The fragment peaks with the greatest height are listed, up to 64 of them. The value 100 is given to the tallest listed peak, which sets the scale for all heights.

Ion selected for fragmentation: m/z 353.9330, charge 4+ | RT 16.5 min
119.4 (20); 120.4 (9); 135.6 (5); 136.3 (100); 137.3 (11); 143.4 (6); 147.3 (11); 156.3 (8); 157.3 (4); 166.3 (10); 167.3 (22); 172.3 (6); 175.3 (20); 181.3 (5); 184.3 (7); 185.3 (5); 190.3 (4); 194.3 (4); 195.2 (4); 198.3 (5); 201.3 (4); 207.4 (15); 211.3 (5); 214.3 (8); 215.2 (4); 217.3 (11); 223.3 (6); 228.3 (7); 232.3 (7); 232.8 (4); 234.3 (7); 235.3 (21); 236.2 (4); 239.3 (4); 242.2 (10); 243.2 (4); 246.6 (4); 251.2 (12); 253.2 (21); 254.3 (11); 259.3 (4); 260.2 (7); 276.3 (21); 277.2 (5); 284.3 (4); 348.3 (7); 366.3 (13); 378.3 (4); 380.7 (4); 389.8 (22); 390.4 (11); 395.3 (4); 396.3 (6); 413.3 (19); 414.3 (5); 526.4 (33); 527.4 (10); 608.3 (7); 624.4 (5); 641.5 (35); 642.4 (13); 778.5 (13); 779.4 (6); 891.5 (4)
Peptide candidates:
  YVQMIHDLHTR (confidence 0.99)
Modified residues: none
Molecular formula: C62H97N19O17S
Precursor mass error: -0.1 ppm
Explained intensity: 51%
Bond coverage: 7 of 10
Taxon: Apis mellifera
Residues the ladder does not order: Y1-M4
Peak identities:
119.4 (20) = none; 120.4 (9) = none; 135.6 (5) = none; 136.3 (100) = Y immonium; 137.3 (11) = none; 143.4 (6) = none; 147.3 (11) = none; 156.3 (8) = none; 157.3 (4) = none; 166.3 (10) = none; 167.3 (22) = none; 172.3 (6) = none; 175.3 (20) = y1; 181.3 (5) = none; 184.3 (7) = none; 185.3 (5) = none; 190.3 (4) = none; 194.3 (4) = none; 195.2 (4) = none; 198.3 (5) = none; 201.3 (4) = none; 207.4 (15) = y3 2+; 211.3 (5) = none; 214.3 (8) = none; 215.2 (4) = none; 217.3 (11) = none; 223.3 (6) = none; 228.3 (7) = none; 232.3 (7) = none; 232.8 (4) = none; 234.3 (7) = none; 235.3 (21) = a2; 236.2 (4) = none; 239.3 (4) = none; 242.2 (10) = none; 243.2 (4) = none; 246.6 (4) = none; 251.2 (12) = none; 253.2 (21) = none; 254.3 (11) = none; 259.3 (4) = y2-NH3; 260.2 (7) = none; 276.3 (21) = y2; 277.2 (5) = none; 284.3 (4) = none; 348.3 (7) = none; 366.3 (13) = none; 378.3 (4) = none; 380.7 (4) = none; 389.8 (22) = y6 2+; 390.4 (11) = none; 395.3 (4) = y3-H2O; 396.3 (6) = y3-NH3; 413.3 (19) = y3; 414.3 (5) = y3 M+1; 526.4 (33) = y4; 527.4 (10) = y4 M+1; 608.3 (7) = none; 624.4 (5) = y5-NH3; 641.5 (35) = y5; 642.4 (13) = y5 M+1; 778.5 (13) = y6; 779.4 (6) = y6 M+1; 891.5 (4) = y7

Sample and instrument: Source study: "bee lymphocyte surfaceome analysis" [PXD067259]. The sample comes from Apis mellifera. enzyme=trypsin. Instrument used: Orbitrap Exploris 240. Fragmentation used: HCD. MS2 resolution: low (0.5 m/z tolerance).